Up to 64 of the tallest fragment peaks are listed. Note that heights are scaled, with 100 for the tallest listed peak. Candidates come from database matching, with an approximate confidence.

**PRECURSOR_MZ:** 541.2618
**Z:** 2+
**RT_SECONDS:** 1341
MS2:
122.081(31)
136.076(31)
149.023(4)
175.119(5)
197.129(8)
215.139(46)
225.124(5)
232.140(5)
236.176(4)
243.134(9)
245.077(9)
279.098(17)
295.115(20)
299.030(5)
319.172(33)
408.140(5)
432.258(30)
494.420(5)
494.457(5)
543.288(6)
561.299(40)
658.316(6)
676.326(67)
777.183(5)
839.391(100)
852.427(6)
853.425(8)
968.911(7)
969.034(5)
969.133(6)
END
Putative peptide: ELYDEISGR
ID confidence: almost certain
PTMs: none; Elemental formula: C46H72N12O18; Matched intensity: 78%; Cleavages seen: 7 of 8; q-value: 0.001; From protein: Vacuolar ATP synthase subunit H (SS50377_14227, V6LXY0); Protein positions: 269-277; Protein's organism: Spironucleus salmonicida; Observed mass: 1080.509 Da; Stretches of unproven order: E1-L2
Ion assignments: {"839.391": "y7", "676.326": "y6", "215.139": "a2", "561.299": "y5", "319.172": "y3", "136.076": "imm(Y)", "432.258": "y4", "279.098": "internal-YD", "245.077": "internal-DE", "243.134": "b2", "658.316": "y6-H2O", "543.288": "y5-H2O", "408.140": "internal-YDE", "225.124": "b2-H2O", "232.140": "y2", "175.119": "y1"}

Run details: Species: Spironucleus salmonicida. Experimental condition: extract: native anti-HA co-immunoprecipitation eluate. Digest: trypsin. MS instrument: Orbitrap Fusion Lumos.